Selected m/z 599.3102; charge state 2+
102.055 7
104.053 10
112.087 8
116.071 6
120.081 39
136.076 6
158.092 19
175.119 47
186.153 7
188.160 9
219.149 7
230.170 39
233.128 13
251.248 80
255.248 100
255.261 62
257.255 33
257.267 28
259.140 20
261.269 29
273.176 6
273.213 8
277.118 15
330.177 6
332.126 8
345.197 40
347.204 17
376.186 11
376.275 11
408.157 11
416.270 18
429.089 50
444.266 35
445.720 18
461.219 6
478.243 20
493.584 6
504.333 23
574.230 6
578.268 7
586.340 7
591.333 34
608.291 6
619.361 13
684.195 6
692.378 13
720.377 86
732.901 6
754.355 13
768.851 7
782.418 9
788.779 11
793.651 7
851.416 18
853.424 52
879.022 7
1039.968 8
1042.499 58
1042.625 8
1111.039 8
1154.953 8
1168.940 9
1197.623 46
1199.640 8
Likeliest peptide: (+229.16)-DVFEMATR (near certain)
Monoisotopic mass: 1196.6062 Da
Precursor mass error: -0.3 ppm
Matched intensity: 43%
Source protein: Rho-related GTP-binding protein RhoA-D (A0A3Q2CWV6)
Protein positions: 169-176
Residues whose order the peaks leave open: A6-T7
Peaks accounted for: 102.06: imm E | 104.05: imm M | 112.09: imm R-NH3 | 120.08: imm F | 158.09: y1-NH3 | 175.12: y1 | 230.17: cleaved tag | 259.14: y2-NH3 | 330.18: y3-NH3 | 332.13: int. EMA | 345.20: b1 | 347.20: y3 | 376.19: int. VFE | 408.16: int. FEM | 416.27: a2 | 444.27: b2 | 461.22: y4-NH3 | 478.24: y4 | 591.33: b3 | 692.38: a4 | 720.38: b4 | 754.36: y6 | 851.42: b5 | 853.42: y7

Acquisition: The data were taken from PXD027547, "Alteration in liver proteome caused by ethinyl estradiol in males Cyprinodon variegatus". The specimen is from Cyprinodon variegatus. Experimental condition: run type: fraction series; material: liver; sex: male; TMT mix: 5 ethinyl estradiol 100 ng/L pools and 5 solvent control (DMSO) pools; time: 7 days exposure. Proteins were digested with trypsin. Which instrument? LTQ Orbitrap Elite.